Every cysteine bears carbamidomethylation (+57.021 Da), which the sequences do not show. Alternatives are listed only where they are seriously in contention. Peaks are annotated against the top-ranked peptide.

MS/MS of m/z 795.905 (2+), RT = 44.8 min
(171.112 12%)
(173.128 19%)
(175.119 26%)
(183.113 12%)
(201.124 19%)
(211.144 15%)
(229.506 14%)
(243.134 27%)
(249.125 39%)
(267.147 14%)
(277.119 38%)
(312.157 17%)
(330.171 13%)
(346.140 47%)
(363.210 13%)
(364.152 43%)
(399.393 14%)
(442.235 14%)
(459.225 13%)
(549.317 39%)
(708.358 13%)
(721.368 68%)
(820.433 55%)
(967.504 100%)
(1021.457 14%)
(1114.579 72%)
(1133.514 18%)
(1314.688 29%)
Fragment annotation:
mz,ion
175.12,y1
549.32,y4
721.37,y6
820.43,y7
967.50,y8
1114.58,y9
1314.69,y11
277.12,b2
364.15,b3
346.14,b3-H2O
459.23,b4-H2O
249.13,a2
173.13,int SL-CO
183.11,int SL-H2O
201.12,int SL
Putative peptide: FESLFFVGDFNIR (confidence 0.99)
PTMs: none | Chemical formula: C77H107N17O20 | Theoretical neutral mass: 1589.7878 Da | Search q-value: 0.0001 | Precursor neutral mass: 1589.795 Da

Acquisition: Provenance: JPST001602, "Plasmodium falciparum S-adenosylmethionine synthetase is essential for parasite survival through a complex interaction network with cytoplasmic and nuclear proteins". Recorded for this sample: organism: Plasmodium falciparum; strain: NF54; extract: streptavidin pull-down of biotinylated proteins; method: nanoLC-MS/MS Orbitrap Exploris 480 DDA positive mode. Proteins were digested with trypsin. The data were collected using HCD fragmentation.